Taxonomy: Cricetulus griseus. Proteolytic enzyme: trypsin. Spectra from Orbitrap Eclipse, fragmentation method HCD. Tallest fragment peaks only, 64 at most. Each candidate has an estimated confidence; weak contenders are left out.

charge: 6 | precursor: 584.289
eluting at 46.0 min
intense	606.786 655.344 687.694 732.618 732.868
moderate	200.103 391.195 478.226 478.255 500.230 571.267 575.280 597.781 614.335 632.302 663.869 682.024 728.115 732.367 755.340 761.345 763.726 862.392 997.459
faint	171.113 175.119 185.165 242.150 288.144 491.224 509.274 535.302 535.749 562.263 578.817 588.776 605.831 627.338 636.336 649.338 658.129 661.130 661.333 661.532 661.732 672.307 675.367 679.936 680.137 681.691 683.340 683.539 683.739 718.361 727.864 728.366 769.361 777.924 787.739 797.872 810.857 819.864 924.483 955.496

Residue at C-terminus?
Arginine [R].

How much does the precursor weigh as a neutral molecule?
3499.690 Da, calculated as (m/z − 1.00728) × 6.

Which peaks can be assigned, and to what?
175.12 y1
391.20 y3
478.23 y4
575.28 y5
288.14 y5(2+)
632.30 y6
761.35 y7
862.39 y8
500.23 y9(2+)
535.75 y10(2+)
571.27 y11(2+)
606.79 y12(2+)
672.31 y13(2+)
769.36 y15(2+)
797.87 y16(2+)
200.10 b2
535.30 b9(2+)
578.82 b10(2+)
614.34 b11(2+)
663.87 b12(2+)
777.92 b14(2+)
636.34 b17(3+)
655.34 b18(3+)
687.69 b19(3+)
763.73 b21(3+)
491.22 y9-18(2+)
562.26 y11-18(2+)
597.78 y12-18(2+)
171.11 internal-AV
242.15 internal-QL

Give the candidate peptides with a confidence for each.
AQLHQLQLHSAVLDQSHGPPMAAAHTEGPSSER (90%)